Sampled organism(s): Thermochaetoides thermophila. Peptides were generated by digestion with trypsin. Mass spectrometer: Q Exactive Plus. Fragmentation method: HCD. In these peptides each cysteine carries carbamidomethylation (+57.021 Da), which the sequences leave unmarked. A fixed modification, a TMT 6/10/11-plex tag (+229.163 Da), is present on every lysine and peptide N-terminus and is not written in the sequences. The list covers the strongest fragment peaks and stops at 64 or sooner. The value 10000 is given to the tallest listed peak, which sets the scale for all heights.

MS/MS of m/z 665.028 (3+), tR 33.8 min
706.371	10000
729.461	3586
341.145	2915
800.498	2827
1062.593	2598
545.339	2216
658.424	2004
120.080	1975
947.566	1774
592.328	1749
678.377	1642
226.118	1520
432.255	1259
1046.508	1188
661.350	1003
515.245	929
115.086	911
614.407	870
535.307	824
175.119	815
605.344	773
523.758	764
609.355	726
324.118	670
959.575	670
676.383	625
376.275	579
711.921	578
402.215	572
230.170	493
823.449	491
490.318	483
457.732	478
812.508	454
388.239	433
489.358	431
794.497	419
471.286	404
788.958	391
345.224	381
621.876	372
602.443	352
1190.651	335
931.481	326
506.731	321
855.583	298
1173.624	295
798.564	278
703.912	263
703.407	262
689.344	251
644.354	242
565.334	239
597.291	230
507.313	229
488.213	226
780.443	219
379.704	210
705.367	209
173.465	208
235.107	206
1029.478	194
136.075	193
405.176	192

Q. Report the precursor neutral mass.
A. 1992.062 Da = 3 × (m/z − 1.00728).

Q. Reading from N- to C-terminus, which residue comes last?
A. Arginine (R).

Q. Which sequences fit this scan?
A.
  GTFGNPQDFAAIISAVR, confident

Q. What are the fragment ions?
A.
  175.119 y1
  345.224 y3
  432.255 y4
  545.339 y5
  658.424 y6
  729.461 y7
  800.498 y8
  947.566 y9
  1062.593 y10
  1190.651 y11
  644.354 y12 2+
  388.239 b2
  535.307 b3
  592.328 b4
  706.371 b5
  931.481 b7
  1046.508 b8
  1173.624 y11-NH3
  689.344 b5-NH3
  1029.478 b8-NH3
  507.313 a3
  678.377 a5
  226.118 int. PQ
  341.145 int. PQD
  405.176 int. DFAA
  488.213 int. PQDF
  120.080 F immonium
  230.170 tag ion

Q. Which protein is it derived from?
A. Alpha-1,4 glucan phosphorylase (CTHT_0039120, G0S3W5, Chaetomium thermophilum), residues 800 to 816.